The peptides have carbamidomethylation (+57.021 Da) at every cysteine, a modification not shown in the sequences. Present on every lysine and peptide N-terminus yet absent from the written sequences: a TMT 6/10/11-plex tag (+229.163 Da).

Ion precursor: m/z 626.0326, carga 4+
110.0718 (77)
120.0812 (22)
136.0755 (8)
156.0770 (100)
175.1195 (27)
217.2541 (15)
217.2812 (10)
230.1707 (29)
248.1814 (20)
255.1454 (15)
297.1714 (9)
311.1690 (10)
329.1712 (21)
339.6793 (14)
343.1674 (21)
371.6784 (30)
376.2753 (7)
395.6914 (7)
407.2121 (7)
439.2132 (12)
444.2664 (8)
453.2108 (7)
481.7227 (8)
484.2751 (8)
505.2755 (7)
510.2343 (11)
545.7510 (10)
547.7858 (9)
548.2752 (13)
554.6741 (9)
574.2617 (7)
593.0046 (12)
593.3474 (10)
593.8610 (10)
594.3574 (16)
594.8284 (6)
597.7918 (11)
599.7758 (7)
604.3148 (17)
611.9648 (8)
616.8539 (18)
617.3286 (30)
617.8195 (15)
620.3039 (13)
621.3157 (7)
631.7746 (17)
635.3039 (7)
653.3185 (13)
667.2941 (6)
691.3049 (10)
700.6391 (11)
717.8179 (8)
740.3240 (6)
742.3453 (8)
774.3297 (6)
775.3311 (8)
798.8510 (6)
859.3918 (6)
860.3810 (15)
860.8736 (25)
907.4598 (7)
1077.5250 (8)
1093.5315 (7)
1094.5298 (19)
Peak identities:
ion	m/z
y1 +H	156.0770
y2 +V	255.1454
y6	653.3185
y7(2+) +H	395.6914
y17(2+)	798.8510
b4	548.2752
b5(2+) +H	343.1674
b6 +G	742.3453
b6(2+)	371.6784
b7(2+) +Y	453.2108
b8(2+) +G	481.7227
b9(2+) +G	510.2343
b10(2+) +A	545.7510
b11(2+) +G	574.2617
b12(2+) +D	631.7746
b13(2+) +A	667.2941
b21(3+)	700.6391
b4-CH4SO	484.2751
imm(H)	110.0718
imm(F)	120.0812
imm(Y)	136.0755
cleaved tag	230.1707
ID: GM(+15.99)GGHGYGGAGDASSGFHGGHFVH
P(correct): 99%
Mods: oxidation on M2
Calculated monoisotopic mass: 2500.0930 Da
Error: +3.3 ppm
Matched intensity: 47%
Backbone bonds with an ion: 15 of 23
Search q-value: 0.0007
Cleavage: one end was not made by the enzyme

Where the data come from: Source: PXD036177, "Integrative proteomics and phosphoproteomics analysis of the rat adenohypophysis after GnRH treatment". The biological material was derived from Rattus norvegicus. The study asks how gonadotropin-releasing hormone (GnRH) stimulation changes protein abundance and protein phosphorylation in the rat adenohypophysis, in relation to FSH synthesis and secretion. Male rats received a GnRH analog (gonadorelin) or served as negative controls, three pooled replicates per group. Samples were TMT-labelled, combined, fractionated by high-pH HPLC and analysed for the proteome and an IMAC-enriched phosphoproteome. Sample details: material: adenohypophysis; multiplexed conditions: negative control and GnRH (gonadorelin) treated. Proteins were digested with trypsin. Note that the data were acquired on Q Exactive HF with HCD fragmentation.